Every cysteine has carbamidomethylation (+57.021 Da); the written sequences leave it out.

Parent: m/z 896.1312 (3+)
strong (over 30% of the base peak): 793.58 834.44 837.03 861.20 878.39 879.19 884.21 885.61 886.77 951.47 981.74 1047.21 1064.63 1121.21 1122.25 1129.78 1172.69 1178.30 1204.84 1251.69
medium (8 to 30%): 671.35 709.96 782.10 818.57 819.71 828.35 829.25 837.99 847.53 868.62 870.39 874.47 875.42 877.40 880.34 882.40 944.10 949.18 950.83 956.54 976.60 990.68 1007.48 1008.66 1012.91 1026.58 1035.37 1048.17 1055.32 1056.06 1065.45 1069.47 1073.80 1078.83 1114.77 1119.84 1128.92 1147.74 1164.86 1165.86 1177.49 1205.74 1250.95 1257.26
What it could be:
1. NAFLINLIDSPGHVDFSSEVTAALR [0.99]
PTMs: none | Monoisotopic mass: 2685.3762 Da | Precursor mass error: -1.7 ppm | Backbone bonds with an ion: 9 of 24 | Protein match: Uncharacterized protein (CGI_10017178, K1QFW9) | Protein positions: 108-132 | Taxon: Magallana gigas | Neutral mass: 2685.372 Da | Residues the ladder does not order: N1-L4, I8-D9, P11-F16, S17-V20, T21-A22, A23-R25
Fragment ions: 793.58 (y15++); 837.03 (y16++); 877.40 (b16++); 951.47 (y18++); 1007.48 (y19++); 1064.63 (y20++); 1078.83 (b20++); 1121.21 (y21++); 1164.86 (b22++); 1177.49 (y22++ or y11-H2O)

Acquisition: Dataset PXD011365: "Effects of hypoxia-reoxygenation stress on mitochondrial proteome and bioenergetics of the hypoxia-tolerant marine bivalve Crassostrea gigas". This sample is of Magallana gigas origin. The sample: material: gill mitochondria; extract: phosphoprotein-enriched mitochondrial proteins. The peptides come from proteins digested with trypsin. Expect fragment mass errors of up to 0.5 m/z.